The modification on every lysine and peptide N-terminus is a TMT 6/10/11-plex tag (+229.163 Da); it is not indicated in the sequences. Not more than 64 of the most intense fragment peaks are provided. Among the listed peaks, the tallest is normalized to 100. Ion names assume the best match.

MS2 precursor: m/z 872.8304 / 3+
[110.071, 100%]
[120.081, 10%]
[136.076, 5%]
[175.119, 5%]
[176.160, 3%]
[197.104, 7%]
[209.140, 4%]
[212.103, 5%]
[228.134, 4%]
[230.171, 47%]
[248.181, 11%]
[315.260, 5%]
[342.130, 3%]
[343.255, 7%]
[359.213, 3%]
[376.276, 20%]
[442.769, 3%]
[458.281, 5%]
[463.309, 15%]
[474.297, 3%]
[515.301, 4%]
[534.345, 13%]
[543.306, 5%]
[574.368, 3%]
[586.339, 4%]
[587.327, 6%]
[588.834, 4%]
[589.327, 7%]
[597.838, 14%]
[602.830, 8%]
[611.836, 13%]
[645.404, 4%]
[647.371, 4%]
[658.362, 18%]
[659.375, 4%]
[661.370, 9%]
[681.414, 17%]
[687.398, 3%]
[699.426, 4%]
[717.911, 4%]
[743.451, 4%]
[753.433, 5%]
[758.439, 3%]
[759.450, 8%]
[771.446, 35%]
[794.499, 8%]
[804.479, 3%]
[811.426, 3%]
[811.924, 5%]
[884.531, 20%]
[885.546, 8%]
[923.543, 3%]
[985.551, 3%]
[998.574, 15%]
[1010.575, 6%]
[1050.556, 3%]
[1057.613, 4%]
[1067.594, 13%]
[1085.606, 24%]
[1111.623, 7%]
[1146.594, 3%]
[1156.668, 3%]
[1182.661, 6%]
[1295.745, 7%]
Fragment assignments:
ion	m/z
immonium H	110.071
whole tag	230.171
b5	771.446
b8	1085.606
y1	376.276
b6	884.531
b4	658.362
y4	681.414
b7	998.574
y2	463.309
y3	534.345
b9++	611.836
b8-H2O	1067.594
immonium F	120.081
b10++	661.370
b9-H2O++	602.830
y5	794.499
b1	343.255
y8	1111.623
y10	1295.745
b3	587.327
y9	1182.661
y7	1010.575
b2	458.281
a1	315.260
b12++	753.433
a8	1057.613
a5	743.451
b11++	717.911
int(IN)	228.134
y6	923.543
Assignment: IDEALINSHVLATSEIFASK
How sure: very strong
Calculated mass: 2615.4576 Da
Precursor error: +4.5 ppm
Matched intensity: 75%
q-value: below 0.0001
Protein's organism: Homo sapiens

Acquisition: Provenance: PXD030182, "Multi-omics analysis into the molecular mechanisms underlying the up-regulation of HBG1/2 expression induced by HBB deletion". The sample was prepared from Homo sapiens. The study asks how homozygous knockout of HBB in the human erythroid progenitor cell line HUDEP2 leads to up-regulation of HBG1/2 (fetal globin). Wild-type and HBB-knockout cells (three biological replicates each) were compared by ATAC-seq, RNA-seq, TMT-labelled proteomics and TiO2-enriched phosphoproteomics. Recorded for this sample: strain: HUDEP2; material: cells; mixed conditions: wild type and HBB knockout. Protease used: trypsin. The peptide ions were fragmented by HCD; the mass spectrometer was LTQ Orbitrap.